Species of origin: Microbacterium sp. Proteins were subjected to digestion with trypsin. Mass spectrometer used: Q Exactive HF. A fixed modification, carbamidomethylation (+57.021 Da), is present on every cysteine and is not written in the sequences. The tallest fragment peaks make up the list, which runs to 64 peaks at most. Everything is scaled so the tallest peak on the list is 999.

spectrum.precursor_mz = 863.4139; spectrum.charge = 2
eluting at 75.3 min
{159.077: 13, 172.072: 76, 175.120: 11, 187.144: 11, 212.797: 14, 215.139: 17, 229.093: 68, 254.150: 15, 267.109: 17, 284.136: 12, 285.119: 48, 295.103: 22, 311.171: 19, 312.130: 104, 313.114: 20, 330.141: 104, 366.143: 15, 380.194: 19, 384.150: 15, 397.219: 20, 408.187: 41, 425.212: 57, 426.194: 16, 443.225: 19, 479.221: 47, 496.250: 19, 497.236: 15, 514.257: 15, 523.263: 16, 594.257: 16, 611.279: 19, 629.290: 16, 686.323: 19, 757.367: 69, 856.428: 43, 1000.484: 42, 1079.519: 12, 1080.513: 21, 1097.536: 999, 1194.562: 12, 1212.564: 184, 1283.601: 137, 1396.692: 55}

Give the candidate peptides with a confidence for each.
1) NGGTLADPGSVAYNFSR, 99%

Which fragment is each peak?
| m/z | ion |
|---|---|
| 159.08 | GT internal |
| 172.07 | b2 |
| 175.12 | y1 |
| 187.14 | TL-CO internal |
| 215.14 | TL internal |
| 229.09 | b3 |
| 312.13 | b4-H2O |
| 313.11 | b4-NH3 |
| 330.14 | b4 |
| 425.21 | b5-H2O |
| 426.19 | b5-NH3 |
| 443.23 | b5 |
| 496.25 | b6-H2O |
| 497.24 | b6-NH3 |
| 514.26 | b6 |
| 523.26 | y4 |
| 611.28 | b7-H2O |
| 629.29 | b7 |
| 686.32 | y5 |
| 757.37 | y6 |
| 856.43 | y7 |
| 1000.48 | y9 |
| 1079.52 | y10-H2O |
| 1080.51 | y10-NH3 |
| 1097.54 | y10 |
| 1194.56 | y11-H2O |
| 1212.56 | y11 |
| 1283.60 | y12 |
| 1396.69 | y13 |

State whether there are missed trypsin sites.
Missed cleavages: none.

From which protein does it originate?
Probable transcriptional regulatory protein NS220_15625 (NS220_15625, A0A147ETN1, Microbacterium testaceum), residues 121 to 137 (shared; other genes: 4).